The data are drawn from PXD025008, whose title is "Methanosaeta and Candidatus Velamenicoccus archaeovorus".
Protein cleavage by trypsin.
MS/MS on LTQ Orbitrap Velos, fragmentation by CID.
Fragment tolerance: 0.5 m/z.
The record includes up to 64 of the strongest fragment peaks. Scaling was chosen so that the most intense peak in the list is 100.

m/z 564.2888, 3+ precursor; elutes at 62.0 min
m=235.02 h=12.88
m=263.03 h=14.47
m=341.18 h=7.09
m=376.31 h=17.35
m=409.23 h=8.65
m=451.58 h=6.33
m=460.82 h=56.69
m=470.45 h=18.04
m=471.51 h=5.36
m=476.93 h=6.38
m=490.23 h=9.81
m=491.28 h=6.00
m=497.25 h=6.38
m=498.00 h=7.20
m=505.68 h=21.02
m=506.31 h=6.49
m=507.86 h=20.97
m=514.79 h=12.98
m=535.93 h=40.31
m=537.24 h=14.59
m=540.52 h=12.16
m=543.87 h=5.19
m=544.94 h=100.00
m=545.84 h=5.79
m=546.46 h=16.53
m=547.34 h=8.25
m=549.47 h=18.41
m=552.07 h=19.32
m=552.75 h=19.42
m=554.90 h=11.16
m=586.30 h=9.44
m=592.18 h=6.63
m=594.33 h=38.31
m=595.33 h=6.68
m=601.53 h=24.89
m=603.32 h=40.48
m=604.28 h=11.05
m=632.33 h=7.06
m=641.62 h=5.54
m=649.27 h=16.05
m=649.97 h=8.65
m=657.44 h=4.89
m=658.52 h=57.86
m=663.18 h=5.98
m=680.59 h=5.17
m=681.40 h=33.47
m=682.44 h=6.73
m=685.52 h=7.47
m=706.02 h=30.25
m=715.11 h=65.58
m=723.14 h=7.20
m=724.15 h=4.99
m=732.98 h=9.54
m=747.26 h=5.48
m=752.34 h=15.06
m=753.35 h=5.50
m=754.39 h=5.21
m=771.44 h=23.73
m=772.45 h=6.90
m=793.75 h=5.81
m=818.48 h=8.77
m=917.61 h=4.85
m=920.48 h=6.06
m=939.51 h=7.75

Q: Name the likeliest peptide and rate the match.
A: DFLNLPAPAASGQSFR [firm, 99%]

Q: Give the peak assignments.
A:
| m/z | ion |
|---|---|
| 263.03 | b2 |
| 341.18 | y6(2+) |
| 376.31 | b3 |
| 409.23 | y3 |
| 460.82 | y9(2+) |
| 470.45 | b9(2+) |
| 490.23 | b4 |
| 505.68 | b10(2+) |
| 535.93 | y11-H2O(2+) |
| 537.24 | y4 |
| 540.52 | b11-H2O(2+) |
| 544.94 | y11(2+) |
| 549.47 | b11(2+) |
| 586.30 | b5-NH3 |
| 594.33 | y5 |
| 595.33 | y5 M+1 |
| 601.53 | y12(2+) |
| 603.32 | b5 |
| 604.28 | b5 M+1 |
| 658.52 | y13(2+) |
| 681.40 | y6 |
| 685.52 | b14(2+) |
| 706.02 | y14-H2O(2+) |
| 715.11 | y14(2+) |
| 752.34 | y7 |
| 771.44 | b7 |
| 772.45 | b7 M+1 |
| 920.48 | y9 |
| 939.51 | b9 |

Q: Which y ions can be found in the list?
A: y3, y4, y5, y6, y7, y9, y11, y12, y13 and y14.